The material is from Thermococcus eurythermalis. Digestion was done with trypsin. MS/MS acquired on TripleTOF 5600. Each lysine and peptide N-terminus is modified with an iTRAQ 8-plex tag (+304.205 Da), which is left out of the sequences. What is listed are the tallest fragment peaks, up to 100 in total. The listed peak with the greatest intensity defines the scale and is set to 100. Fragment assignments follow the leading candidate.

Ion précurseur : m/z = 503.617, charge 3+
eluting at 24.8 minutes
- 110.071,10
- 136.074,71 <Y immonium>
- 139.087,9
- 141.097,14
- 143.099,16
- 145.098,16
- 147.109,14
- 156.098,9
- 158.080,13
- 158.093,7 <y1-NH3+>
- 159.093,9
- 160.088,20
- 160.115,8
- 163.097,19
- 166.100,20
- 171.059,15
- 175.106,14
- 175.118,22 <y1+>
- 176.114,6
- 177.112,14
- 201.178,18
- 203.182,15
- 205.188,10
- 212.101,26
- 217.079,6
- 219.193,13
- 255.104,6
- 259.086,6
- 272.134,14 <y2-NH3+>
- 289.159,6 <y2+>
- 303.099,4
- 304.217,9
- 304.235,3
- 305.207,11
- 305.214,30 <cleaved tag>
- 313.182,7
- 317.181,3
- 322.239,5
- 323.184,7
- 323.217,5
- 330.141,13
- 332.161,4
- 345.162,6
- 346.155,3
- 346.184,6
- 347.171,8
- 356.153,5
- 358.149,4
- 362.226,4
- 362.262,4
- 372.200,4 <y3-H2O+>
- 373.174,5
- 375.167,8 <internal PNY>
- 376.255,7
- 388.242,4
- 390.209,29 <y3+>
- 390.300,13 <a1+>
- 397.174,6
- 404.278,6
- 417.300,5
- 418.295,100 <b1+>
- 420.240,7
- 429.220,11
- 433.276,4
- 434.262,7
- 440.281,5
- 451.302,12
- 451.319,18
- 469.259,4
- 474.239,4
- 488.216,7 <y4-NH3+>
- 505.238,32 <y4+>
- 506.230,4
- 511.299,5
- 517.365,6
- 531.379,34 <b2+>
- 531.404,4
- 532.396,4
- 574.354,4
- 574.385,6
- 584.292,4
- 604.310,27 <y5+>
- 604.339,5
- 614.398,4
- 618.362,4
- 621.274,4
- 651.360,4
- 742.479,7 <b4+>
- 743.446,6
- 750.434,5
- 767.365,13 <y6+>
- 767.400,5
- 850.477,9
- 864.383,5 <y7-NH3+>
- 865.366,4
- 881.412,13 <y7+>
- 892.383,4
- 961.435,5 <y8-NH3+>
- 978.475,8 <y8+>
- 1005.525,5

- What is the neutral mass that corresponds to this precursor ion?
  1507.829 Da, i.e. (m/z − 1.00728) × 3.

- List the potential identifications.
  ILPNYVDTNR
Estimated confidence: 0.99

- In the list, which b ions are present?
  b1, b2 and b4.

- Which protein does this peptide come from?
  Glycosyl transferase family 1 domain-containing protein (TEU_03850, A0A097QSR6), residues 180 to 189.